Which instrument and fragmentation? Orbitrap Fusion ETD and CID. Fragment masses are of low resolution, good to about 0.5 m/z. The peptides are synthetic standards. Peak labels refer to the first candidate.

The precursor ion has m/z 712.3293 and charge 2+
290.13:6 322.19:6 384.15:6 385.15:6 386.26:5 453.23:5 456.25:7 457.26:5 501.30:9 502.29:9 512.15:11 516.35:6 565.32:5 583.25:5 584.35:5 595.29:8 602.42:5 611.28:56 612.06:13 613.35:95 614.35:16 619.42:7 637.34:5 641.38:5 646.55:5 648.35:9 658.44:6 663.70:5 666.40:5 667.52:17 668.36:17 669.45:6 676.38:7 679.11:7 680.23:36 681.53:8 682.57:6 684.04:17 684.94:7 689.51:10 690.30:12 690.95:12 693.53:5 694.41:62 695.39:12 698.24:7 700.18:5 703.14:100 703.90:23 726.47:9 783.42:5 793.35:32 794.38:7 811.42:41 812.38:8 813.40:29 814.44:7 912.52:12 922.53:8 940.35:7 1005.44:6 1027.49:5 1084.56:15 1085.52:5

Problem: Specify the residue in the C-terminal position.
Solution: R, arginine.

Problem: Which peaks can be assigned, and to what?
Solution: y2 (290.13), b3-H2O (322.19), b5 (512.15), y4 (516.35), a6 (583.25), y5-H2O (595.29), b6 (611.28), y5 (613.35), y5 iso1 (614.35), b7-H2O (680.23), b7 (698.24), precursor-H2O^2 (703.14), y6 (726.47), a8 (783.42), b8-H2O (793.35), b8-H2O iso1 (794.38), b8 (811.42), b8 iso1 (812.38), y7 (813.40), y7 iso1 (814.44), y8 (912.52), b10 (1005.44), y9 (1027.49), y10 (1084.56), y10 iso1 (1085.52)

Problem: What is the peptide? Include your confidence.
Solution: SDHGDVSLPPEDR (prob. 99%)

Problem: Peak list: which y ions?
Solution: y2, y4, y5, y6, y7, y8, y9 and y10.

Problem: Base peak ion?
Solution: The signal at m/z 703.14 corresponds to precursor-H2O^2, namely the whole peptide after loss of water.

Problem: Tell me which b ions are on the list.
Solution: b5, b6, b7, b8 and b10.